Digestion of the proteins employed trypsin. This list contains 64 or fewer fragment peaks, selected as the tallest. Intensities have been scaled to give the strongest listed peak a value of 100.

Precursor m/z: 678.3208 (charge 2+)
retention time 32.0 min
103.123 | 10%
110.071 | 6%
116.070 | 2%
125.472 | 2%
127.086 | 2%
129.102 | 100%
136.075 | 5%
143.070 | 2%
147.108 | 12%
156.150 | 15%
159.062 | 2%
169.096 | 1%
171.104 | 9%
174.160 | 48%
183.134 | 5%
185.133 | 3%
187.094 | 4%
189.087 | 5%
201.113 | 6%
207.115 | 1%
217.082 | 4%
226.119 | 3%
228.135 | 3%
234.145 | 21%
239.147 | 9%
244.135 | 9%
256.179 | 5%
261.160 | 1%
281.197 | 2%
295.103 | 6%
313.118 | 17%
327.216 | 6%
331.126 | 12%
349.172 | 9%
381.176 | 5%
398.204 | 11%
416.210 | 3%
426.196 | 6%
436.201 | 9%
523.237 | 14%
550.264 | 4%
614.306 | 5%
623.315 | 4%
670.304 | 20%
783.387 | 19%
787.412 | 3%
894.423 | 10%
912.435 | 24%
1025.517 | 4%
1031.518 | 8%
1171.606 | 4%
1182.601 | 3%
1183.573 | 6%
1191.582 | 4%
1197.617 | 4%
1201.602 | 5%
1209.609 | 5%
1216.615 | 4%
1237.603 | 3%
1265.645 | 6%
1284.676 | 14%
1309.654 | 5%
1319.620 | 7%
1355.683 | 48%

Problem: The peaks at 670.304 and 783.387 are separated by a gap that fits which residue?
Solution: For a gap of 113.083, the match is leucine or isoleucine (L/I), with residue mass 113.084.

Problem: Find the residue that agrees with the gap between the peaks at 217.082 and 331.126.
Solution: They sit 114.044 apart, and that matches asparagine (N) (residue mass 114.043).

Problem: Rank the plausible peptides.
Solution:
#1 ESNIELFSSN[Deamidated]SK (confidence 99%)

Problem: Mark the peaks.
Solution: 129.102 [y1-H2O+], 189.087 [a2+], 217.082 [b2+], 234.145 [y2+], 313.118 [b3-H2O+], 331.126 [b3+], 349.172 [y3+], 426.196 [b4-H2O+], 436.201 [y4+], 523.237 [y5+], 670.304 [y6+], 783.387 [y7+], 894.423 [y8-H2O+], 912.435 [y8+], 1025.517 [y9+]

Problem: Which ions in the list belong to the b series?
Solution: b2 and b3.

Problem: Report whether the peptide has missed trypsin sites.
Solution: Zero.